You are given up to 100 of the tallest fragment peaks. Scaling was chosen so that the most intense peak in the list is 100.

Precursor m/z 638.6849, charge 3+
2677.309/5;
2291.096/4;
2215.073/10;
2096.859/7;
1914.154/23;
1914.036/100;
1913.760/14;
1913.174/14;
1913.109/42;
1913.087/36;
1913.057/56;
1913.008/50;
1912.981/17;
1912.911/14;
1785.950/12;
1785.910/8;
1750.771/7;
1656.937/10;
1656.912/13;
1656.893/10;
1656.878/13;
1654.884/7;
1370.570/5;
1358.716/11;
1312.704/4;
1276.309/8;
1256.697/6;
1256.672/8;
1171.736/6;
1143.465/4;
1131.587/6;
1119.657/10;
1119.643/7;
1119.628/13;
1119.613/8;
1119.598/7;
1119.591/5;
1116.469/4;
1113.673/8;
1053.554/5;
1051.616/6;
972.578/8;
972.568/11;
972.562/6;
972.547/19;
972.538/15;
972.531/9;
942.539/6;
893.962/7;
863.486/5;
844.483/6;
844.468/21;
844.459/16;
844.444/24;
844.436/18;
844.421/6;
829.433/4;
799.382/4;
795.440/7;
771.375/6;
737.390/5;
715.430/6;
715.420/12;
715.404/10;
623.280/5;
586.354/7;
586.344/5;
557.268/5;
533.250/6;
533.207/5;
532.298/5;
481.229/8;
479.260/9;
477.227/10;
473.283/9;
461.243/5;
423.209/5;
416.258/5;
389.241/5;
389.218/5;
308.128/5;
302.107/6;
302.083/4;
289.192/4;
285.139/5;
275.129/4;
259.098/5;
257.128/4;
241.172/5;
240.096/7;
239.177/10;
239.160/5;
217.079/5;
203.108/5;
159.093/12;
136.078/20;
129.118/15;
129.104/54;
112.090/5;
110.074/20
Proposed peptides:
* KESVITHFKEEIGRLQ, highly likely
Molecular formula: C85H140N24O26
Theoretical neutral mass: 1913.0371 Da
Share of listed intensity explained: 21%
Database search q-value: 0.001
Taxon: Homo sapiens
Precursor neutral mass: 1913.033 Da
Interpreted peaks:
* 1914.036 = prec
* 110.074 = immonium H
* 972.547 = y8
* 844.459 = y7
* 1656.912 = y14
* 1785.950 = y15
* 715.404 = y6
* 473.283 = y4
* 1256.672 = y10
* 1119.613 = y9
* 1654.884 = b14
* 795.440 = b7
* 1053.554 = b9-NH3
* 416.258 = y3
* 389.218 = b7-H2O 2+

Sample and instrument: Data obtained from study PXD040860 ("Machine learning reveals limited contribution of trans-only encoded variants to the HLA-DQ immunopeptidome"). Origin (species): Homo sapiens. Recorded for this sample: run type: fraction series; strain: IHW09072; material: HLA-homozygous B lymphoblastoid cells; medium: RPMI with 15% fetal bovine serum and sodium pyruvate; extract: HLA-DQ-bound peptides (SPVL3 antibody affinity eluate); fraction: RP-HPLC fraction 23. Protease digestion: not performed. Which instrument? TripleTOF 5600.